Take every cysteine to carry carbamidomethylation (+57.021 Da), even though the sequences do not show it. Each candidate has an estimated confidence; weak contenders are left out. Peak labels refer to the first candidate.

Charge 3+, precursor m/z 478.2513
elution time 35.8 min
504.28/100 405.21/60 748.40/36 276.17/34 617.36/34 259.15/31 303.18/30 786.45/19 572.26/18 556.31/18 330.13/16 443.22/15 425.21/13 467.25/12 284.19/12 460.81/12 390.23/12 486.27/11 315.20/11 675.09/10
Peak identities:
- 276.17: y_2
- 330.13: b_3
- 405.21: y_3
- 425.21: b_4-H2O
- 443.22: b_4
- 486.27: y_4-H2O
- 504.28: y_4
- 556.31: b_5
- 617.36: y_5
- 748.40: y_6
First choice: AEELLEMLVETR, probability 99%
Mods: none | Elemental formula: C61H105N15O22S | Matched intensity: 67% | Backbone bonds with an ion: 8 of 11 | Measured neutral mass: 1431.732 Da

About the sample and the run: Source organism: Myxococcus xanthus. Proteins were proteolysed with trypsin. Instrument used: Orbitrap Exploris 480. Fragmentation used: HCD.